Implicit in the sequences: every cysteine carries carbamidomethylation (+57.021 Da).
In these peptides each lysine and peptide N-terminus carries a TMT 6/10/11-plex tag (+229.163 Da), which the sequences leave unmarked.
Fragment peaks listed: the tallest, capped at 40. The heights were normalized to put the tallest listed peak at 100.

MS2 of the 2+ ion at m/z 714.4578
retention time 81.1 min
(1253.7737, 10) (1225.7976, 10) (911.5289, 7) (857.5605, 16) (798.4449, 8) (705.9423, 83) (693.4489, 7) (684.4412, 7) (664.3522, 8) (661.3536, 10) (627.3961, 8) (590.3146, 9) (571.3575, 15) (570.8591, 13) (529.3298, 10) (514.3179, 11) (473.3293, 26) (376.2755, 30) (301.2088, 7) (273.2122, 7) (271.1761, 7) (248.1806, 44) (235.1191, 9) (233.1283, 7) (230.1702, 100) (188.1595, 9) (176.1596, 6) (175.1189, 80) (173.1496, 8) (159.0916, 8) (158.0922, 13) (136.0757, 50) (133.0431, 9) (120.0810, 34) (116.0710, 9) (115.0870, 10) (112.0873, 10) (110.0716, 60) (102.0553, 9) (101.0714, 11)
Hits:
- ANRPFLVLIR - 98%
Source protein: Antithrombin-III (SERPINC1, F1MSZ6); Organism: Bos taurus
Fragment ions: 112.0873 -> immonium R-NH3; 120.0810 -> immonium F; 158.0922 -> y(1)-NH3; 175.1189 -> y(1); 230.1702 -> cleaved tag; 271.1761 -> y(2)-NH3; 273.2122 -> a(1); 301.2088 -> b(1); 514.3179 -> b(7)++; 570.8591 -> b(8)++; 571.3575 -> b(3); 627.3961 -> b(9)++; 705.9423 -> parent-NH3++; 798.4449 -> b(5)-NH3; 857.5605 -> y(7); 911.5289 -> b(6)-NH3; 1225.7976 -> a(9); 1253.7737 -> b(9)

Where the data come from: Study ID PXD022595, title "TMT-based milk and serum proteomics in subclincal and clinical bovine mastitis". Taxon: Bos taurus. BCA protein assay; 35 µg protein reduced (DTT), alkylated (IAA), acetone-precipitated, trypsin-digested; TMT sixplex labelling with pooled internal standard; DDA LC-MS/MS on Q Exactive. Recorded for this sample: material: serum. Proteolysis: trypsin. MS/MS acquired on Q Exactive.